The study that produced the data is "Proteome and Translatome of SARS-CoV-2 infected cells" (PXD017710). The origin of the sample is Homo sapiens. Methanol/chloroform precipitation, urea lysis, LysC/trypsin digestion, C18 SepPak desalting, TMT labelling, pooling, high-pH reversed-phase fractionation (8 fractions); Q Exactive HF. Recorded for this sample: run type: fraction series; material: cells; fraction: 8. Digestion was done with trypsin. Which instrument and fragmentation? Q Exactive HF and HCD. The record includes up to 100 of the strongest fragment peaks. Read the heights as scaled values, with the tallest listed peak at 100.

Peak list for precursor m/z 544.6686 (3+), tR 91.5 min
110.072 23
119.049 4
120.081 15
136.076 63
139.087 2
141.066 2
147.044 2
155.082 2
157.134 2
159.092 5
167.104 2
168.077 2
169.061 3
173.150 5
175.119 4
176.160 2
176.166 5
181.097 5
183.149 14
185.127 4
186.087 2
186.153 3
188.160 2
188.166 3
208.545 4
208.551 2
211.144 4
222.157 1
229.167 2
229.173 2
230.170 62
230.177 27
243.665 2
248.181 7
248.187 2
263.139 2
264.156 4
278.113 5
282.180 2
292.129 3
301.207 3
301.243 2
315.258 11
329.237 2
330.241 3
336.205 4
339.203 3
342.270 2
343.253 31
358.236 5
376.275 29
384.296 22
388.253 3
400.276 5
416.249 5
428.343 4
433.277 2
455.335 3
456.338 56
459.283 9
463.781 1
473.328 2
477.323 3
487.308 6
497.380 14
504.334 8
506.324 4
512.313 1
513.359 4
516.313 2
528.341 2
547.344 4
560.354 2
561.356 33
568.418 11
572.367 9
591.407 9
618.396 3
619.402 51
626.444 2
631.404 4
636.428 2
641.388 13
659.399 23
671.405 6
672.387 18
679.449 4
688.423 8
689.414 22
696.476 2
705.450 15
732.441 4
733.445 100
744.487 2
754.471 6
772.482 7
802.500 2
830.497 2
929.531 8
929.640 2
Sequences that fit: {"(+229.16)-ILYNPLQGQK(+229.16)": "99%"}
Mods: a TMT 6/10/11-plex tag on the N-terminus and a TMT 6/10/11-plex tag on K10; Mass error: +1.7 ppm; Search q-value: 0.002; Protein match: CCN family member 1 (CCN1, O00622); Position in protein: 219-228; Species: Homo sapiens; Observed mass: 1630.984 Da; Residues whose order the peaks leave open: none
What each peak is: 733.445 b4; 136.076 immonium Y; 230.170 whole tag; 456.338 b2; 619.402 b3; 561.356 y3; 343.253 b1; 376.275 y1; 689.414 y4; 672.387 y4-NH3; 705.450 a4; 183.149 int PL-CO; 315.258 a1; 591.407 a3; 504.334 y2; 487.308 y2-NH3; 671.405 y4-H2O; 278.113 int YN; 211.144 int PL; 428.343 a2; 339.203 int PLQ; 186.087 int QG; 802.500 y5; 830.497 b5